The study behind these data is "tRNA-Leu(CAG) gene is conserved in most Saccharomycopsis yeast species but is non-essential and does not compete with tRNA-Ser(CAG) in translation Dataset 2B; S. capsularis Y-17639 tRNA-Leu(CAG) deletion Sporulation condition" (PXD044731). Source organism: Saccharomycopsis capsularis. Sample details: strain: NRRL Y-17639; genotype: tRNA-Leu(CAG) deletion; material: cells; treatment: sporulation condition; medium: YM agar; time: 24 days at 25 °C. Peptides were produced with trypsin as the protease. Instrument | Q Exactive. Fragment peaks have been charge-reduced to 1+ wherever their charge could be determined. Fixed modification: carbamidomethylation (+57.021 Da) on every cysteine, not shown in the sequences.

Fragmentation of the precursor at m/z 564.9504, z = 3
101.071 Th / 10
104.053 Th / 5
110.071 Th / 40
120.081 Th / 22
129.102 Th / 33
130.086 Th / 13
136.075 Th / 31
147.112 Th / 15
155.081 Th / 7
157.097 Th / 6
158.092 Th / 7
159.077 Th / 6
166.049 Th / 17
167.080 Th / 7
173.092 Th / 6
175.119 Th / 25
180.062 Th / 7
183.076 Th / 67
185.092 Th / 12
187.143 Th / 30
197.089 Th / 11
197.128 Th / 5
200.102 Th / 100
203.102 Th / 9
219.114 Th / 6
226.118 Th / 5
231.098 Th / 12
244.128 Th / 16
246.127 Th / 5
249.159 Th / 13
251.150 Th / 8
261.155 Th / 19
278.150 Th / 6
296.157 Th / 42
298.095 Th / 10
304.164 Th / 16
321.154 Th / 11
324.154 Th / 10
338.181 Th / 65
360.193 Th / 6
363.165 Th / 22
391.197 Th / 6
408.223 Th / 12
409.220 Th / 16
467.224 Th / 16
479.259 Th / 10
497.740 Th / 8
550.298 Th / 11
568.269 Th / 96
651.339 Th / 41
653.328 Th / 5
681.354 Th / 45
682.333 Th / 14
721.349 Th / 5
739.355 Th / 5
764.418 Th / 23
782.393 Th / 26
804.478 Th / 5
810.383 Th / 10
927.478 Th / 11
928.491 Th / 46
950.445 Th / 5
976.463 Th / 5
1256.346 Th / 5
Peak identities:
- y1 +R, 175.119
- y2 +Y, 338.181
- y3 +E, 467.224
- y4 +T, 568.269
- y5 +I, 681.354
- y6 +T, 782.393
- b2 +GT, 159.077
- b4 +LH, 409.220
- b6 +CI, 682.333
- b7 +G, 739.355
- b8 +A, 810.383
- y1-NH3, 158.092
- y2-NH3, 321.154
- b7-H2O, 721.349
- b10-H2O++, 497.740
- H immonium, 110.071
- Y immonium, 136.075
First choice: GTLHCIGATTITEYR
Confidence in the match: 99%
Other possibilities: none found
Mods: only the fixed ones
Molecular formula: C72H117N21O24S
Calculated mass: 1691.8301 Da
Precursor mass error: -0.4 ppm
Intensity explained: 36%
Cleavages seen: 11 of 14
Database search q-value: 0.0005
Order not fixed by the main ion series: G1-T2, L3-H4, C5-I6